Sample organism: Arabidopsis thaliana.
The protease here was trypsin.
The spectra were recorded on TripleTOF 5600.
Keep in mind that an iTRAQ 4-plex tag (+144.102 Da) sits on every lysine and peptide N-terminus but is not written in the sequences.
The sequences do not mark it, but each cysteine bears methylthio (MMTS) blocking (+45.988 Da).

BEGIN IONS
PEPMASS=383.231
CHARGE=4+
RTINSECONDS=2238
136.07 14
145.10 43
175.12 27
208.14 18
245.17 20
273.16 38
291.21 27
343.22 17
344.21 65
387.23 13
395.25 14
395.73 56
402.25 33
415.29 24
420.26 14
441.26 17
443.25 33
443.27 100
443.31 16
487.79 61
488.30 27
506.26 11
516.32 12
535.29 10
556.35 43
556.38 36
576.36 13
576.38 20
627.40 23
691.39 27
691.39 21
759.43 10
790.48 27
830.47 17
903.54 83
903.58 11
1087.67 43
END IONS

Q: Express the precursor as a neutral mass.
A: From (m/z − 1.00728) × 4 we get 1528.895 Da.

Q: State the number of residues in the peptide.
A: Residues: 11.

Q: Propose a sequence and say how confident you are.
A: QAVIALVDKER, 90%

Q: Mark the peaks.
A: y1+ (175.12), y3+ (576.36), y4+ (691.39), y5++ (395.73), y6+ (903.54), y7++ (487.79), y8+ (1087.67), b2+ (344.21), b3+ (443.27), b4+ (556.35), b5+ (627.40), a1+ (245.17)

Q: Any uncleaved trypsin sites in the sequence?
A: 1, on the C-terminal side of K9.